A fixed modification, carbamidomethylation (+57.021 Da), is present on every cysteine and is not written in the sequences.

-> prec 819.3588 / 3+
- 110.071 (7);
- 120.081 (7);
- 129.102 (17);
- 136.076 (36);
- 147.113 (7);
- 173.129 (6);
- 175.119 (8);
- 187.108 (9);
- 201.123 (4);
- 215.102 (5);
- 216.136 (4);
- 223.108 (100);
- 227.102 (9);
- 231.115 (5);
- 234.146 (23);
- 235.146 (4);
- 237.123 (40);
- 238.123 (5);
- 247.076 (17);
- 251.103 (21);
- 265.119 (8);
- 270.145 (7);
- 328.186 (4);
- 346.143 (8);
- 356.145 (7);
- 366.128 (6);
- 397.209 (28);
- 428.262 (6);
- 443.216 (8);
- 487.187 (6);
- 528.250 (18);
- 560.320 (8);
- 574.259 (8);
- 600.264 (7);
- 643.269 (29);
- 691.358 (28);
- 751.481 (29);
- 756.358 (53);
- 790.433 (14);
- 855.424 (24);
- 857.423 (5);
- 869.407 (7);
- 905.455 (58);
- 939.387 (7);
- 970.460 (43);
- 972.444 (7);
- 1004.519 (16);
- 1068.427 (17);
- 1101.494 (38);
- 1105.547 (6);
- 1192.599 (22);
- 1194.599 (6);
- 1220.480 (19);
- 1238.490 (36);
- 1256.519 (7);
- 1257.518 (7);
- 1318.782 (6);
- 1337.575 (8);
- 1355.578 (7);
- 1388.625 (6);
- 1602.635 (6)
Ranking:
1) SYDSTTHFESTVMDVLDMYSK	firm
Modifications: none
Calculated mass: 2455.0559 Da
Precursor mass error: -0.6 ppm
Matched intensity: 64%
Bond coverage: 14 of 20
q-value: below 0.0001
Neutral mass: 2455.055 Da
Fragment ions: 223.108: a2, 756.358: y6, 970.460: y8, 1101.494: y9, 1238.490: b11-H2O, 136.076: imm(Y), 643.269: y5, 397.209: y3, 855.424: y7, 234.146: y2, 251.103: b2, 528.250: y4, 1068.427: b9, 247.076: internal-MD, 129.102: y1-H2O, 187.108: internal-DV-CO, 346.143: internal-VMD, 1337.575: b12-H2O, 443.216: internal-DVLD, 120.081: imm(F), 110.071: imm(H), 939.387: b8, 1257.518: b11 isotope, 1355.578: b12, 1256.519: b11, 147.113: y1, 173.129: internal-TV-CO, 366.128: b3, 1388.625: y12, 231.115: internal-VM, 215.102: internal-DV, 201.123: internal-TV, 328.186: internal-DVL, 216.136: y2-H2O

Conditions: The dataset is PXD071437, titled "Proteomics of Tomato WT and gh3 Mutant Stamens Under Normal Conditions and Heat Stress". The material is from Solanum lycopersicum. Sample conditions: strain: Micro-Tom; material: stamens from 10 mm floral buds. Protease for the digest: trypsin. MS/MS acquired on Q Exactive.